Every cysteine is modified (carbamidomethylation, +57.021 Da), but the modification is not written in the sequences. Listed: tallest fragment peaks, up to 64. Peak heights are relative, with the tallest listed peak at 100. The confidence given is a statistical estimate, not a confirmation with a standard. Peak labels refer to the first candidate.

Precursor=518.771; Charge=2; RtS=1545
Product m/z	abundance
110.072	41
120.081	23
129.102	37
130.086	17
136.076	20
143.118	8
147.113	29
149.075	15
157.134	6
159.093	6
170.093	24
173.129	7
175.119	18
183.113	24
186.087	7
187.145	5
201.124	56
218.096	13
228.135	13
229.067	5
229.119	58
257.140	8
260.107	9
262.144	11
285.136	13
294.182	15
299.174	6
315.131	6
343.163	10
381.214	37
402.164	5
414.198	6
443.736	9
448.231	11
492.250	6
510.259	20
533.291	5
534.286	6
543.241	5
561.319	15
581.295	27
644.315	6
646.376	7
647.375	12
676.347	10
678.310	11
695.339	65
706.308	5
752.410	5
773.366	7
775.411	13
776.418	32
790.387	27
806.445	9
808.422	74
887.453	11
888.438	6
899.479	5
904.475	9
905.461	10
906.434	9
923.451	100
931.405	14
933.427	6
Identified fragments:
147.113 y1 +K
294.182 y2 +F
381.214 y3 +S
510.259 y4 +E
581.295 y5 +A
695.339 y6 +N
808.422 y7 +I
923.451 y8 +D
229.119 b2 +ID
129.102 y1-H2O
130.086 y1-NH3
492.250 y4-H2O
678.310 y6-NH3
201.124 a2
186.087 internal-NA
228.135 internal-IN
299.174 internal-INA
315.131 internal-NAE
343.163 internal-DIN
402.164 internal-NAES
414.198 internal-DINA
120.081 imm F
Peptide: IDINAESFK (0.99)
Modified residues: none; Elemental formula: C46H73N11O16; Monoisotopic mass: 1035.5237 Da; Matched intensity: 56%; Cleavages seen: 8 of 8; Measured neutral mass: 1035.527 Da; Order not fixed by the main ion series: none

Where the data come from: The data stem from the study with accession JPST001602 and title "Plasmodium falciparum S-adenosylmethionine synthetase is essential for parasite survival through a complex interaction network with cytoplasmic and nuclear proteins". Experimental condition: organism: Plasmodium falciparum; strain: NF54; extract: streptavidin pull-down of biotinylated proteins; method: nanoLC-MS/MS Orbitrap Exploris 480 DDA positive mode. Protease used: trypsin. Fragmented by HCD.